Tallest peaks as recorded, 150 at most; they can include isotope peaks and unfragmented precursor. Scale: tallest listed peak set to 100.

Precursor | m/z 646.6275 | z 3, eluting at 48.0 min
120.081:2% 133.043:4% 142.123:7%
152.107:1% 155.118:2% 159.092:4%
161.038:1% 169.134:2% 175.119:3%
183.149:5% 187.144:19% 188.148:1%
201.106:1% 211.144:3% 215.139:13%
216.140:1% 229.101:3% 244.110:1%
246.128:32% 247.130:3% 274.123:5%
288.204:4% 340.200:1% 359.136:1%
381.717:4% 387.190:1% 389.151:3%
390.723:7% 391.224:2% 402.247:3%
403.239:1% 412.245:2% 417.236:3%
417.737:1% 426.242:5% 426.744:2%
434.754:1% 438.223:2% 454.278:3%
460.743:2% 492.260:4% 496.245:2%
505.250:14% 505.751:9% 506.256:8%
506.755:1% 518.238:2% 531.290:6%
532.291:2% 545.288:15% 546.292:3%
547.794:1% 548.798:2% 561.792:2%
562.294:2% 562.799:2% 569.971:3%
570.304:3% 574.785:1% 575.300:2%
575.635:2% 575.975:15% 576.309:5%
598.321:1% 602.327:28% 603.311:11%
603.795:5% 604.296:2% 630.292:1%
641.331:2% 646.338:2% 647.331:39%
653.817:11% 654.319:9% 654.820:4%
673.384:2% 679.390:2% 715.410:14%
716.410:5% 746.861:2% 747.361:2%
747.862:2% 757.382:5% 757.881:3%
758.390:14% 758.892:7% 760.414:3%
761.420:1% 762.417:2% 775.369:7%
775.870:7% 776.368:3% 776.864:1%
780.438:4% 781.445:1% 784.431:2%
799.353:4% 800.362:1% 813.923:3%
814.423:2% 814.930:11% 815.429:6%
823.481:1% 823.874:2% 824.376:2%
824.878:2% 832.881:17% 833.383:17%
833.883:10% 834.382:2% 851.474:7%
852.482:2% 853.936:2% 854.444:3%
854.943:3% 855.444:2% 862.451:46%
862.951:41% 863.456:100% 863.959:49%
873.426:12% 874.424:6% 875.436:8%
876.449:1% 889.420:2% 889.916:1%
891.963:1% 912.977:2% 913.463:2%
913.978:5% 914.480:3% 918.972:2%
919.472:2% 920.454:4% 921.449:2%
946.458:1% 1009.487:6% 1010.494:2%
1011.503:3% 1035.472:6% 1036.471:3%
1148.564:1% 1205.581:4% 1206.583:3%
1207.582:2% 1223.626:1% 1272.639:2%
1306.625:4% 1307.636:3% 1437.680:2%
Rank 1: C[+57.0215]IDGWTGLDC[+57.0215]SKPIC[+57.0215]R, confident
PTMs: carbamidomethylation on C1, carbamidomethylation on C10 and carbamidomethylation on C15
Specificity: one end was not made by the enzyme
Assigned peaks:
| m/z | ion |
|---|---|
| 133.043 | a1 |
| 159.092 | immonium W |
| 175.119 | y1 |
| 246.128 | a2 |
| 247.130 | a2 isotope |
| 274.123 | b2 |
| 359.136 | internal DGW |
| 387.190 | internal TGLD |
| 389.151 | b3 |
| 518.238 | y8++ |
| 545.288 | y4 |
| 546.292 | y4 isotope |
| 574.785 | y9++ |
| 653.817 | y11++ |
| 654.319 | y11++ isotope |
| 654.820 | y11++ 2nd isotope |
| 673.384 | y5 |
| 746.861 | y12++ |
| 747.361 | y12++ isotope |
| 747.862 | y12++ 2nd isotope |
| 760.414 | y6 |
| 761.420 | y6 isotope |
| 775.369 | y13++ |
| 775.870 | y13++ isotope |
| 776.368 | y13++ 2nd isotope |
| 776.864 | y13++ 3rd isotope |
| 823.874 | y14-H2O++ |
| 824.376 | y14-H2O++ isotope |
| 824.878 | y14-H2O++ 2nd isotope |
| 832.881 | y14++ |
| 833.383 | y14++ isotope |
| 833.883 | y14++ 2nd isotope |
| 834.382 | y14++ 3rd isotope |
| 889.420 | y15++ |
| 889.916 | y15++ isotope |
| 920.454 | y7 |
| 1035.472 | y8 |
| 1036.471 | y8 isotope |
| 1148.564 | y9 |
| 1205.581 | y10 |
| 1206.583 | y10 isotope |
| 1207.582 | y10 2nd isotope |
| 1306.625 | y11 |
| 1307.636 | y11 isotope |

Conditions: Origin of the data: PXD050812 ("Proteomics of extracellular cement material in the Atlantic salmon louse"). The sample was prepared from Lepeophtheirus salmonis. The sample: material: cement (egg string material); time: adult female; extract: SDS-PAGE gel band at 100 kDa. Protease used: trypsin. The measurements used Orbitrap Eclipse as the mass spectrometer and HCD for fragmentation.